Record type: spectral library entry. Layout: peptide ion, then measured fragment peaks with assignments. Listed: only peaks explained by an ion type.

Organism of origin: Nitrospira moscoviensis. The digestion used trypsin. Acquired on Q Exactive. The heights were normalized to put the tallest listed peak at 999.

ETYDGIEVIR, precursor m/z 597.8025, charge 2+
84.045 123 imm E-H2O
86.097 367 imm L/I
102.055 106 a1
136.075 999 imm Y
175.118 515 y1
201.122 151 internal EV-CO
203.101 90 a2
213.087 114 b2-H2O
229.117 97 internal EV
231.096 59 b2
251.102 47 internal YD-CO
271.175 71 y2-NH3
279.096 102 internal YD
288.200 53 y2
336.117 95 internal YDG
387.271 90 y3
516.312 305 y4
686.416 409 y6
783.426 46 y7-H2O
801.443 305 y7
964.512 184 y8
Confidence: very high

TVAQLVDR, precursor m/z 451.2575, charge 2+
72.081 337 imm V
74.060 62 a1
84.044 83 imm Q-NH3
86.097 556 imm L/I
101.071 151 imm Q
112.087 32 imm R-NH3
143.117 46 internal VA-CO
158.091 23 y1-NH3
171.112 23 internal VA
173.128 999 a2
175.118 328 y1
200.102 72 internal AQ
201.122 204 b2
272.159 26 b3
313.186 45 internal AQL
389.211 44 y3
502.294 106 y4
613.323 24 y5-NH3
630.349 44 y5
701.389 293 y6
Confidence: very high

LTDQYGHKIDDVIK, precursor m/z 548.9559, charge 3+
129.102 999 y1-H2O
130.086 609 y1-NH3
136.075 402 imm Y
147.112 960 y1
187.143 646 a2
195.087 125 internal GH
197.127 110 b2-H2O
215.138 295 b2
217.081 85 internal TD
244.091 305 internal DQ
260.196 353 y2
266.159 104 internal HK
345.139 158 internal TDQ
359.264 206 y3
474.290 148 y4
484.276 81 y8^2
512.791 95 y9^2
589.316 84 y5
594.319 110 y10^2
649.349 104 y11-H2O^2
649.842 200 y11-NH3^2
702.402 155 y6
715.861 297 y12^2
766.386 387 y13^2
830.493 184 y7
1024.575 198 y9
1187.642 106 y10
Confidence: very high